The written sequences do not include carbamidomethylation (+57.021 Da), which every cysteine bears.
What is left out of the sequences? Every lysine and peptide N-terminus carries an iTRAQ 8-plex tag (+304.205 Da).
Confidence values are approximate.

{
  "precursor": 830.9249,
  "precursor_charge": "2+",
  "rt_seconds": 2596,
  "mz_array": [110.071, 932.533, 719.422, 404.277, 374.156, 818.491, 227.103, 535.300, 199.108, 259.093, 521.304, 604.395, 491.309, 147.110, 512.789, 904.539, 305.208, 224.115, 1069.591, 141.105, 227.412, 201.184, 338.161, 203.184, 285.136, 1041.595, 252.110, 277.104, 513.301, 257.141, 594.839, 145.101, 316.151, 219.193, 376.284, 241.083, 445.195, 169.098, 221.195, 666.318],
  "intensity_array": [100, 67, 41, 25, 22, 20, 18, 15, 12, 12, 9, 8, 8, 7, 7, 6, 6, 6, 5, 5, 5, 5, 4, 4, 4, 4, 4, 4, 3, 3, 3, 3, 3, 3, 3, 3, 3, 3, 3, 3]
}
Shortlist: {"VSLDVNHFAPEE": 0.99}
Explained intensity: 84%
Neutral mass: 1659.835 Da
Matched peaks: 110.071: immonium H, 932.533: b6, 719.422: b4, 404.277: b1, 374.156: y3, 818.491: b5, 227.103: PE internal, 535.300: b7(2+), 199.108: PE-CO internal, 259.093: y2-H2O, 604.395: b3, 491.309: b2, 904.539: a6, 224.115: NH-CO internal, 1069.591: b7, 285.136: HF internal, 1041.595: a7, 252.110: NH internal, 277.104: y2, 257.141: HF-CO internal, 316.151: SLD internal, 376.284: a1, 445.195: y4, 169.098: AP internal

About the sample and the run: Sample: Capra hircus. Recorded for this sample: strain: Anhui white goat; material: ovary; itraq mix: prepubertal and pubertal ovaries. Digestion: trypsin. Data acquired on Q Exactive HF.